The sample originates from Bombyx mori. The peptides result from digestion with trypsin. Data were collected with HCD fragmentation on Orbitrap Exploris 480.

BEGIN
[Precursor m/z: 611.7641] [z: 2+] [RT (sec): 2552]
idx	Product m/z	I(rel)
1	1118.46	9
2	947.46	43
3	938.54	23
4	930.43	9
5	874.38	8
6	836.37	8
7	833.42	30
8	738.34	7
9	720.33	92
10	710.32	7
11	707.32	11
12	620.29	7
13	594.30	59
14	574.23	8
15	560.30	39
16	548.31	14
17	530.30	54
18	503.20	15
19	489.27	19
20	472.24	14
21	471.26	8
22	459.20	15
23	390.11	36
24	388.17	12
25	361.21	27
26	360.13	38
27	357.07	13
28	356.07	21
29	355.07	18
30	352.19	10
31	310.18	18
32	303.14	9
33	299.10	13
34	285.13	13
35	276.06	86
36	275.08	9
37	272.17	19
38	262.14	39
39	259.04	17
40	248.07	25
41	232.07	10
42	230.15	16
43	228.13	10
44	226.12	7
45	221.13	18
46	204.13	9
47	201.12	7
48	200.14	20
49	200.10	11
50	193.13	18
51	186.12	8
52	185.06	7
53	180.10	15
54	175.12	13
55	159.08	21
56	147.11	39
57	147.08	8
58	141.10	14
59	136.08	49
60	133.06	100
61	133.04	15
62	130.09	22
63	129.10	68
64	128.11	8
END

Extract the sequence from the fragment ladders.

Precursor m/z = 611.7641, charge = 2+, neutral mass = 1221.514 Da.

The y-ion series, read from the C-terminus, with a start of 19.018 (water plus a proton):
y1 147.11: +128.09 = K
y2 262.14: +115.03 = D
y3 361.21: +99.07 = V
y4 489.27: +128.06 = Q
y5 560.30: +71.03 = A
y6 720.33: +160.03 = C(+57.02)
y7 833.42: +113.09 = L/I
y8 947.46: +114.04 = N
Gap from the last y ion to MH+: 275.06 = a gap, perhaps C(+57.02) + D

Starting from a proton (1.007), the b series reads from the N-terminus:
b2 276.06: +275.05 = a gap, perhaps C(+57.02) + D
b3 390.11: +114.05 = N
b4 503.20: +113.09 = L/I

Reading, N- to C-terminus: (275.05 Da)NLC[+57.0215]AQVDK (unresolved stretches are given as masses). Each L may be isoleucine.

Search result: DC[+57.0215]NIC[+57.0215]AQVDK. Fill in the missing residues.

Gap 275.05 -> DC[+57.0215] (275.058)
Its calculated mass is 1221.512 Da, and the precursor gives 1221.514.

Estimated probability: 0.99
Ions assigned: {"y1-H2O": 129.10, "y1-NH3": 130.09, "imm C(cam)": 133.04, "y1": 147.11, "a2": 248.07, "y2": 262.14, "b2": 276.06, "int C[+57.0215]AQ": 360.13, "y3": 361.21, "int C[+57.0215]NI": 388.17, "b3": 390.11, "int NIC[+57.0215]A": 459.20, "y4-H2O": 471.26, "y4-NH3": 472.24, "y4": 489.27, "b4": 503.20, "y5": 560.30, "y6": 720.33, "y7": 833.42, "y8-NH3": 930.43, "y8": 947.46}